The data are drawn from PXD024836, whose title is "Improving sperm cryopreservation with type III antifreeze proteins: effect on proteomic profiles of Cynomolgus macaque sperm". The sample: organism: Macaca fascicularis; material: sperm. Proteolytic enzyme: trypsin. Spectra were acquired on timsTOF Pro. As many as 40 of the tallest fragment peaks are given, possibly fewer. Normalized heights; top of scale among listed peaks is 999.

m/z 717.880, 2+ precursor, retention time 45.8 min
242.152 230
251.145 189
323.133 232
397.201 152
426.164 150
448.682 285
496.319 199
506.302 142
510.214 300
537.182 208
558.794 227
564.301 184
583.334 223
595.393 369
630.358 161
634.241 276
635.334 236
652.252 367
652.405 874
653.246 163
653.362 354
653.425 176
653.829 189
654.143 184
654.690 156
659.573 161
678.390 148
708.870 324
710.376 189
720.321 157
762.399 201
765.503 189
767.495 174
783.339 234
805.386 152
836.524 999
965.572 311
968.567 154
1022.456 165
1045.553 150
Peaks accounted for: y4 = 496.319; y5 +V = 595.393; y6 +G = 652.405; y7 +L = 765.503; y8 +A = 836.524; y9 +E = 965.572; y12(2+) +PNE = 653.362; b7 = 783.339; b3-18 = 323.133; b6-18 = 652.252; b6-17 = 653.246; precursor-18(2+) = 708.870
Candidate peptides:
  EPNEEALGVVLHK	99%
Mods: none | Formula: C63H103N17O21 | Bond coverage: 7 of 12 | Termini: one end was not made by the enzyme | Order taken from the database: P2-E4, V10-K13